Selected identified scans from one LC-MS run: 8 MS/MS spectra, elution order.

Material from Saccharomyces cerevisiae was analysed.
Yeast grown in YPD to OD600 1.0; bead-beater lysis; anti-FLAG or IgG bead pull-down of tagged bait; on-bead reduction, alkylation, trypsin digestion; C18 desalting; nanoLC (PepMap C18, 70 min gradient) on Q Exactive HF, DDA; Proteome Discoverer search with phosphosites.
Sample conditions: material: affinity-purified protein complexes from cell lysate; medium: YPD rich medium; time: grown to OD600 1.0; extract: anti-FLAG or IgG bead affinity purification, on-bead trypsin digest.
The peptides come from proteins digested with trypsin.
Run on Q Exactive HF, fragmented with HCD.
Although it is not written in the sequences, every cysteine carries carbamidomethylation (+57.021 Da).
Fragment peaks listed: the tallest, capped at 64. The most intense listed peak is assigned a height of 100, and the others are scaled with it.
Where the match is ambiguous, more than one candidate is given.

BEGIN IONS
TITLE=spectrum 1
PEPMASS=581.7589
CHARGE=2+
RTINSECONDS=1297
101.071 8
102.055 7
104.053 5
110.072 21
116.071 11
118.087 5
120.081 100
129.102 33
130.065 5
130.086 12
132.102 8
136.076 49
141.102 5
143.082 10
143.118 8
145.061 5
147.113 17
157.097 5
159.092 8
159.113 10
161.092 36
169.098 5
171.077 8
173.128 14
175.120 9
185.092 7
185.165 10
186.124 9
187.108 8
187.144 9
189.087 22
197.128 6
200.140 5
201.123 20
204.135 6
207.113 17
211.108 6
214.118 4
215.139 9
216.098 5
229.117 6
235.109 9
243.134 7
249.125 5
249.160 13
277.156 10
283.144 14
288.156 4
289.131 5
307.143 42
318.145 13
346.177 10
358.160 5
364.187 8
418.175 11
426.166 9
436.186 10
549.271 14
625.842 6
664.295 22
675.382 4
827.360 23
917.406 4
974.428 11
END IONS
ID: TSFYDLECK [firm]
Matched intensity: 64%
Precursor neutral mass: 1161.503 Da
Cleavage: one end was not made by the enzyme
Fragment ions: {"102.055": "immonium E", "120.081": "immonium F", "129.102": "y1-H2O", "130.086": "y1-NH3", "136.076": "immonium Y", "147.113": "y1", "161.092": "a2", "171.077": "b2-H2O", "189.087": "b2", "201.123": "int. DL-CO", "207.113": "int. SF-CO", "215.139": "int. LE-CO", "229.117": "int. DL", "235.109": "int. SF", "243.134": "int. LE", "289.131": "y2-H2O", "307.143": "y2", "318.145": "b3-H2O", "358.160": "int. DLE", "418.175": "y3-H2O", "426.166": "int. FYD", "436.186": "y3", "549.271": "y4", "664.295": "y5", "827.360": "y6", "974.428": "y7"}

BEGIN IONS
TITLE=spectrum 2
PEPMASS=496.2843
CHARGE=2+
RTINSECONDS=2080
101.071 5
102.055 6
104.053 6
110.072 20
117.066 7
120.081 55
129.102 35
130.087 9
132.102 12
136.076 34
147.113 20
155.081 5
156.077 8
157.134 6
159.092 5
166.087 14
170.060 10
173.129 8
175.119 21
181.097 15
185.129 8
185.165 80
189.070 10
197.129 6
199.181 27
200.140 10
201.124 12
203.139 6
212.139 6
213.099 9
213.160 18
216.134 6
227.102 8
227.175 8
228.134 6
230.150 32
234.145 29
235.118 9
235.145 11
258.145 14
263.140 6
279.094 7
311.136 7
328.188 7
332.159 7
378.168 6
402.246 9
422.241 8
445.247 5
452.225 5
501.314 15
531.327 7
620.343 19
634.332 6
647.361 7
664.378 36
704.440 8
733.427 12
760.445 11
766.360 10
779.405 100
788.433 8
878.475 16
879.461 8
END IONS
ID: LVDYVQVR [firm]
Matched intensity: 37%
Precursor neutral mass: 990.554 Da
Cleavage: one end was not made by the enzyme
Fragment ions: {"101.071": "immonium Q", "136.076": "immonium Y", "175.119": "y1", "185.165": "a2", "213.160": "b2", "328.188": "b3", "378.168": "int. VDY", "402.246": "y3", "501.314": "y4", "664.378": "y5", "779.405": "y6", "878.475": "y7"}

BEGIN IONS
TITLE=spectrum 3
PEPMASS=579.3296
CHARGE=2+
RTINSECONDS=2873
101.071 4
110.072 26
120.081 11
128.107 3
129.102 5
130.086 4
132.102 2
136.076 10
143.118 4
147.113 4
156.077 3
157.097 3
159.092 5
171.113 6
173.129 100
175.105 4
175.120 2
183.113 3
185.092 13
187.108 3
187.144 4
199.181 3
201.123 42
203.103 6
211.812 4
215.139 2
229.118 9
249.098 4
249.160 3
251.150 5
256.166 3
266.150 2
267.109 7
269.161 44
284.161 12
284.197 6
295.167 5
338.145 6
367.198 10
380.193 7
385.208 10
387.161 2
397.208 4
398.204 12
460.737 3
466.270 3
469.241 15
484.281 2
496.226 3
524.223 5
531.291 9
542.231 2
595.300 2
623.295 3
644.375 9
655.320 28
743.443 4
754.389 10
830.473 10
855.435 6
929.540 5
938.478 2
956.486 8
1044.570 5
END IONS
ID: IDVSVLGIGER [good]
Matched intensity: 18%
Precursor neutral mass: 1156.645 Da
Cleavage: one end was not made by the enzyme
Fragment ions: {"175.120": "y1", "201.123": "a2", "229.118": "b2", "266.150": "y5++", "397.208": "b4-H2O", "531.291": "y5", "644.375": "y6", "743.443": "y7", "830.473": "y8", "929.540": "y9", "1044.570": "y10"}

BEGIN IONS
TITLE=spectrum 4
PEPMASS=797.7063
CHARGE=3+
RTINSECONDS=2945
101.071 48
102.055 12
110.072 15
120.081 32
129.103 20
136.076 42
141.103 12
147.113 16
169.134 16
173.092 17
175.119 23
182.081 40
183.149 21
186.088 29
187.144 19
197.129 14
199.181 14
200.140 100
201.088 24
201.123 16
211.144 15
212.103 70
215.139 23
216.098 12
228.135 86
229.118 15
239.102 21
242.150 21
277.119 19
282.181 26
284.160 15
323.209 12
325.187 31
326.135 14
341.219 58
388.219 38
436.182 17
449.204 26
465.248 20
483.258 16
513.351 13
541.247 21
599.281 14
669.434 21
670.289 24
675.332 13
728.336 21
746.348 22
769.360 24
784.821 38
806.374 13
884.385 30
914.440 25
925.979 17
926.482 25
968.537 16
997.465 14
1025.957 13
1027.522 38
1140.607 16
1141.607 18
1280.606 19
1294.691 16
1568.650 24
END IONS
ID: NLLPNLGTPDDDEIDVENHDR [good]
Matched intensity: 34%
Precursor neutral mass: 2390.097 Da
Cleavage: one end was not made by the enzyme
Fragment ions: {"102.055": "immonium E", "110.072": "immonium H", "175.119": "y1", "200.140": "a2", "228.135": "b2", "323.209": "b3-H2O", "325.187": "int. LPN", "341.219": "b3", "483.258": "int. PNLGT", "541.247": "y4", "670.289": "y5", "769.360": "y6", "784.821": "y13++", "884.385": "y7", "997.465": "y8", "1025.957": "y18++", "1568.650": "y13"}

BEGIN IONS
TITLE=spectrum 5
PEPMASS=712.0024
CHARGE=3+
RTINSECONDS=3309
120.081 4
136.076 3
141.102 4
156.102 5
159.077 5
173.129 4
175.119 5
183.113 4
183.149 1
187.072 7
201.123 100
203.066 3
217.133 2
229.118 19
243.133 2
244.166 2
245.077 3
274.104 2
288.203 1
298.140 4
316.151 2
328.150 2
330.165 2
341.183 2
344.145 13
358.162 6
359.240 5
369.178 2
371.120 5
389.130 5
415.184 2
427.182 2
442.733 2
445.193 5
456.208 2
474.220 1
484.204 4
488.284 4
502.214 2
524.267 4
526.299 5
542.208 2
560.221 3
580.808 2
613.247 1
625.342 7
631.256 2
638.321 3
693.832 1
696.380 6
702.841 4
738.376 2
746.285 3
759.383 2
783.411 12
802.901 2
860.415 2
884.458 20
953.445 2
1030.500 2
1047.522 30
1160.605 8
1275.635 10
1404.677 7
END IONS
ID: DIDADSLEDIYTSAHEAIR [firm]
Matched intensity: 82%
Precursor neutral mass: 2132.985 Da
Cleavage: one end was not made by the enzyme
Fragment ions: {"136.076": "immonium Y", "159.077": "int. SA", "175.119": "y1", "187.072": "int. DA", "201.123": "a2", "203.066": "int. DS", "229.118": "b2", "243.133": "int. LE", "245.077": "int. ED", "274.104": "int. ADS", "288.203": "y2", "316.151": "a3", "330.165": "int. SLE", "344.145": "b3", "358.162": "int. LED", "359.240": "y3", "389.130": "int. DADS", "415.184": "b4", "442.733": "y8++", "445.193": "int. DSLE", "488.284": "y4", "524.267": "y9++", "580.808": "y10++", "625.342": "y5", "638.321": "y11++", "693.832": "y12-H2O++", "696.380": "y6", "702.841": "y12++", "759.383": "y13++", "783.411": "y7", "802.901": "y14++", "860.415": "y15++", "884.458": "y8", "953.445": "y17++", "1030.500": "y9-NH3", "1047.522": "y9", "1160.605": "y10", "1275.635": "y11", "1404.677": "y12"}

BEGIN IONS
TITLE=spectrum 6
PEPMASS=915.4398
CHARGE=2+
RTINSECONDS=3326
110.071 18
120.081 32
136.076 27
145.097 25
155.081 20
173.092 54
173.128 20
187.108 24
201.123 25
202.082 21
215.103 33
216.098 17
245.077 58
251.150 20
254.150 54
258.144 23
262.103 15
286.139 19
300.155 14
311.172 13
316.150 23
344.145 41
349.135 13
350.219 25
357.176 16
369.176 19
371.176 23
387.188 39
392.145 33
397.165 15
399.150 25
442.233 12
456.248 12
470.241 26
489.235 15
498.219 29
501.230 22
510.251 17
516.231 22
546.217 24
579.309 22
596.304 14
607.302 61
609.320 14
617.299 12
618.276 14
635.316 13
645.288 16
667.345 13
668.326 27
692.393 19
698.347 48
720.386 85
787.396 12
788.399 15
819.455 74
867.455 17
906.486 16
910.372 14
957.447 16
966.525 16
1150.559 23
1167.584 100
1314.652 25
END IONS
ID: ATVDEFPLCVHLVSNE [firm]
Matched intensity: 58%
Precursor neutral mass: 1828.865 Da
Cleavage: one end was not made by the enzyme
Fragment ions: {"110.071": "immonium H", "120.081": "immonium F", "145.097": "a2", "155.081": "b2-H2O", "173.092": "b2", "245.077": "y2-NH3", "254.150": "b3-H2O", "262.103": "y2", "316.150": "int. TVD", "344.145": "int. VDE", "349.135": "y3", "350.219": "int. VHL", "369.176": "b4-H2O", "371.176": "int. PLC", "387.188": "b4", "392.145": "int. DEF", "397.165": "int. CVH", "470.241": "int. PLCV", "498.219": "b5-H2O", "510.251": "int. LCVH", "516.231": "b5", "607.302": "int. PLCVH", "645.288": "b6-H2O", "698.347": "y6", "720.386": "int. PLCVHL", "957.447": "y8", "1150.559": "y10-NH3", "1167.584": "y10", "1314.652": "y11"}

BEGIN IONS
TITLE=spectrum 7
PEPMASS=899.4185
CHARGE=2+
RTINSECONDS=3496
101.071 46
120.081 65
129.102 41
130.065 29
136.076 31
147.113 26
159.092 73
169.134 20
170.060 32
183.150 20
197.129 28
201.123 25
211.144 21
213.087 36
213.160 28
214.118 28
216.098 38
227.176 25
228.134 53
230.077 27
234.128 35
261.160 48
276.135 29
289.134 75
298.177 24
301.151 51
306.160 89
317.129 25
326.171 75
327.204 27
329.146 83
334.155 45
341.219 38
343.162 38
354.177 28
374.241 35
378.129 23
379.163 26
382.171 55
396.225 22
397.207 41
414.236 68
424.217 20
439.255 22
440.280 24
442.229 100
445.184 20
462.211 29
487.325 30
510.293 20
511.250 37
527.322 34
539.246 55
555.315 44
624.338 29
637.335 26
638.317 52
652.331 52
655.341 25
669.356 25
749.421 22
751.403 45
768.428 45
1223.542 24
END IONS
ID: WFQLDDEDFDLLNK [firm]
Matched intensity: 27%
Precursor neutral mass: 1796.822 Da
Cleavage: one end was not made by the enzyme
Fragment ions: {"101.071": "immonium Q", "120.081": "immonium F", "129.102": "y1-H2O", "147.113": "y1", "159.092": "immonium W", "261.160": "y2", "306.160": "a2", "334.155": "b2", "341.219": "int. LLN", "374.241": "y3", "378.129": "int. DFD", "424.217": "y7-NH3++", "445.184": "b3-NH3", "462.211": "b3", "487.325": "y4", "749.421": "y6", "1223.542": "y10"}

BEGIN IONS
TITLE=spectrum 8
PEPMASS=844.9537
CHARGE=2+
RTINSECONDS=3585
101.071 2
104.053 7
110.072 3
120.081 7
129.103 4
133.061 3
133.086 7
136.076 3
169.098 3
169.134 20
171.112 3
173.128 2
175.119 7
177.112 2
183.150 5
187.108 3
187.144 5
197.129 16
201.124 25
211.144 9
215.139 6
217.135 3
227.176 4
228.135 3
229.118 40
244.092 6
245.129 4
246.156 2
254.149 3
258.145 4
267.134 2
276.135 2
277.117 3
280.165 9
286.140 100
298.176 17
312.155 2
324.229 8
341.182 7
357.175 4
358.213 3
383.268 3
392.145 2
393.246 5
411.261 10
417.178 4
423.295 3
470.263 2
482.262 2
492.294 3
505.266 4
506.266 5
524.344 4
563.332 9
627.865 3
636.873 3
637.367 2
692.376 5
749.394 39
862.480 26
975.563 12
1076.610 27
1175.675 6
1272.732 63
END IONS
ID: DLGMPVTLIGEAVFAR [firm]
Matched intensity: 80%
Precursor neutral mass: 1687.893 Da
Cleavage: one end was not made by the enzyme
Fragment ions: {"104.053": "immonium M", "120.081": "immonium F", "169.134": "int. PV-CO", "171.112": "int. LG", "175.119": "y1", "187.144": "int. TL-CO", "197.129": "int. PV", "201.124": "a2", "215.139": "int. TL", "227.176": "int. LI", "229.118": "b2", "246.156": "y2", "258.145": "a3", "280.165": "int. PVT-H2O", "286.140": "b3", "298.176": "int. PVT", "357.175": "int. GEAV", "411.261": "int. PVTL", "417.178": "b4", "492.294": "y4", "524.344": "int. PVTLI", "563.332": "y5", "627.865": "y12-H2O++", "636.873": "y12++", "692.376": "y6", "749.394": "y7", "862.480": "y8", "975.563": "y9", "1076.610": "y10", "1175.675": "y11", "1272.732": "y12"}